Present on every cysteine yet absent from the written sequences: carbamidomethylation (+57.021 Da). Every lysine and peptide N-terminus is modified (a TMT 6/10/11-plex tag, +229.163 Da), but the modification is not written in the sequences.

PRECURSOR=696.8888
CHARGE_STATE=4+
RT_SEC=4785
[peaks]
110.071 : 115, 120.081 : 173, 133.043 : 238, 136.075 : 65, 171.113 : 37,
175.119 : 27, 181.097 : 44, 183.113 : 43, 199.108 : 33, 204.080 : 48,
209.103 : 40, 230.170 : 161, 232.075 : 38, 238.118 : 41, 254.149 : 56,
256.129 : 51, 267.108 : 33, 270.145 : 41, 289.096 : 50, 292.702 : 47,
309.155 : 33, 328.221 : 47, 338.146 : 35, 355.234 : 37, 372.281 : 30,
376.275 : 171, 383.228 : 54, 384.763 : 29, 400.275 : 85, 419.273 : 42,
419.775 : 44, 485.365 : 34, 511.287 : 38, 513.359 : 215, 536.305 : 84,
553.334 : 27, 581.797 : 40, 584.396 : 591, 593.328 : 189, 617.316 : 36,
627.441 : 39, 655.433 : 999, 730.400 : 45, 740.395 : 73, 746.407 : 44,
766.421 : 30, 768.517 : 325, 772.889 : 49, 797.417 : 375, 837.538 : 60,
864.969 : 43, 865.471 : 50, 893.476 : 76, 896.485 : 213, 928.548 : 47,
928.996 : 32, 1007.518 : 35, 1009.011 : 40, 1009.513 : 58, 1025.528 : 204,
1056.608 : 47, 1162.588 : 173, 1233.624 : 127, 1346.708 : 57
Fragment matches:
376.275 y_1
536.305 y_2
593.328 y_3
740.395 y_4
797.417 y_5
896.485 y_6
1025.528 y_7
1162.588 y_8
581.797 y_8²⁺
1233.624 y_9
617.316 y_9²⁺
1346.708 y_10
730.400 y_11²⁺
864.969 y_14²⁺
893.476 y_15²⁺
928.996 y_16²⁺
1009.011 y_17²⁺
400.275 b_2
513.359 b_3
584.396 b_4
655.433 b_5
768.517 b_6
928.548 b_7
1056.608 b_9
1007.518 y_7-H2O
372.281 a_2
485.365 a_3
627.441 a_5
171.113 int PT-CO
181.097 int PT-H2O
199.108 int PT
204.080 int CA-CO
209.103 int AH
232.075 int CA
238.118 int GPT-H2O
256.129 int GPT
267.108 int HE
270.145 int PTA
289.096 int CAG
338.146 int AHE
383.228 int PTAL
110.071 imm H
120.081 imm F
133.043 imm C(cam)
230.170 whole tag
865.471 y_14²⁺+i
1009.513 y_17²⁺+i
Top candidate: GLIAAICAGPTALLAHEVGFGCK
Probability: 0.99
Alternatives: nothing close
Theoretical neutral mass: 2783.5232 Da | Matched intensity: 89% | Backbone bonds with an ion: 19 of 22 | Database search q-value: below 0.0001 | Organism: Mus musculus | Precursor neutral mass: 2783.526 Da

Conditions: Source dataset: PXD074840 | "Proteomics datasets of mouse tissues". organism=Mus musculus. Conditions of this sample: strain: C57BL/6N; sex: male and female mixed in TMT set. Peptides were produced with trypsin as the protease. Spectra were acquired by HCD fragmentation; the instrument was Orbitrap Exploris 240.